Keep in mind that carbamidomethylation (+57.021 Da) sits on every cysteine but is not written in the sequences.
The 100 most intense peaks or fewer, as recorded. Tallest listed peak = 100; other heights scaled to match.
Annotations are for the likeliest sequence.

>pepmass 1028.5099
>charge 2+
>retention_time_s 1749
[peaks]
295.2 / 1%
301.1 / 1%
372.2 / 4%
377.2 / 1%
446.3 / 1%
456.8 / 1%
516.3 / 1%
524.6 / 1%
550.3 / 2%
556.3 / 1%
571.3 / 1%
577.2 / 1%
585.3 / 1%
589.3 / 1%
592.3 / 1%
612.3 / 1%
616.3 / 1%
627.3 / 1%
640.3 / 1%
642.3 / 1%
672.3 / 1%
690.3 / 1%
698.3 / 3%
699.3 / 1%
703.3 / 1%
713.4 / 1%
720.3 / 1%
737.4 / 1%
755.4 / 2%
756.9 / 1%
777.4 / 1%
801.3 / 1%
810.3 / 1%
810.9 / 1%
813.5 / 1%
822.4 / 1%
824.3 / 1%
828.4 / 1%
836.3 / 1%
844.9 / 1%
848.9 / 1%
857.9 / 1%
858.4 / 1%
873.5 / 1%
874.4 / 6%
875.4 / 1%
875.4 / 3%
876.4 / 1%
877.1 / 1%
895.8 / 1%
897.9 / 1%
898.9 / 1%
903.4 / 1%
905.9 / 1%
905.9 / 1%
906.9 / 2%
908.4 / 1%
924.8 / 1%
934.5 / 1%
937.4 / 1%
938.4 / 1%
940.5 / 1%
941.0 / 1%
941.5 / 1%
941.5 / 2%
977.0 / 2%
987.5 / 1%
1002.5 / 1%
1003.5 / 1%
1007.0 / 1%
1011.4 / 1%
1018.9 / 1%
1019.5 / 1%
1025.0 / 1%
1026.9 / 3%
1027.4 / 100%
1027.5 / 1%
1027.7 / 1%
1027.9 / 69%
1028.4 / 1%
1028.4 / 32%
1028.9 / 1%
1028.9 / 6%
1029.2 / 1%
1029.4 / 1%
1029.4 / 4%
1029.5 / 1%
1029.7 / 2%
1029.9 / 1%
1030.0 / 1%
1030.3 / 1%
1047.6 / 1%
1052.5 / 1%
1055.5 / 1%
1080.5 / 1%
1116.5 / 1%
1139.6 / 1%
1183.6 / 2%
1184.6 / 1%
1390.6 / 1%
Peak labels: 516.3 [y5], 690.3 [y7 +SS], 777.4 [y8 +S], 874.4 [y9 +P], 1002.5 [y10 +Q], 372.2 [b4], 556.3 [b6 +PS], 627.3 [b7 +A], 755.4 [b9 +GA], 941.5 [b11 +SV], 585.3 [y6-H2O], 672.3 [y7-H2O], 737.4 [b9-H2O], 1019.5 [precursor-H2O++], 875.4 [y9 isotope]
Proposed peptides:
- NSAVPSAGASVIQPSSSPLEAS | firm
Formula: C86H142N24O34
Explained intensity: 8%
Cleavages seen: 10 of 21
Specificity: one end was not made by the enzyme

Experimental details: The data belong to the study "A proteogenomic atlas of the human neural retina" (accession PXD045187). Sample origin: Homo sapiens. Experimental condition: material: neural retina; clinical group: healthy (no visual impairment). For digestion, chymotrypsin was used. Instrument for these spectra: timsTOF Pro 2. Fragment masses are of low resolution, good to about 0.5 m/z.